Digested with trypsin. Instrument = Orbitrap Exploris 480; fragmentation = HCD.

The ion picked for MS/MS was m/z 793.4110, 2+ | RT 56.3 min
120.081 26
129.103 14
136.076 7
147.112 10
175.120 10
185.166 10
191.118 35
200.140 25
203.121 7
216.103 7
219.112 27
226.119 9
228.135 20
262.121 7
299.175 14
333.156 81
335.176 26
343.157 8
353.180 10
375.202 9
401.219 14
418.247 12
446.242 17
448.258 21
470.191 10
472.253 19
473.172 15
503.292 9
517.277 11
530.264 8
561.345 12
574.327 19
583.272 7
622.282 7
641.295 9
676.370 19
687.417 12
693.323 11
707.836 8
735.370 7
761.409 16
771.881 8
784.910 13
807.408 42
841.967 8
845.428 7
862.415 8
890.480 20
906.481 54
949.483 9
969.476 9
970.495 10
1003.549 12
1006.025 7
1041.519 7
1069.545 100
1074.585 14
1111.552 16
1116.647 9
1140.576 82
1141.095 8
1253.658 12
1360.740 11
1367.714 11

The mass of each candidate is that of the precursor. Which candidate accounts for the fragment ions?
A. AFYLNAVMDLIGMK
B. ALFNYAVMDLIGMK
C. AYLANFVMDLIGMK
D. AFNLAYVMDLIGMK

Option D. Series b and y, matched ions: 9 for A, 9 for B, 7 for C and 15 for D.

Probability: 0.99
Labelled peaks: 120.081 is immonium F; 129.103 is y1-H2O; 136.076 is immonium Y; 147.112 is y1; 191.118 is a2; 200.140 is int(NL-CO); 219.112 is b2; 228.135 is int(NL); 262.121 is int(FN); 333.156 is b3; 335.176 is y3; 375.202 is int(FNL); 418.247 is a4; 446.242 is b4; 448.258 is y4; 517.277 is b5; 561.345 is y5; 676.370 is y6; 761.409 is b7-H2O; 784.910 is prec-NH3^2; 807.408 is y7; 906.481 is y8; 1069.545 is y9; 1140.576 is y10; 1253.658 is y11; 1367.714 is y12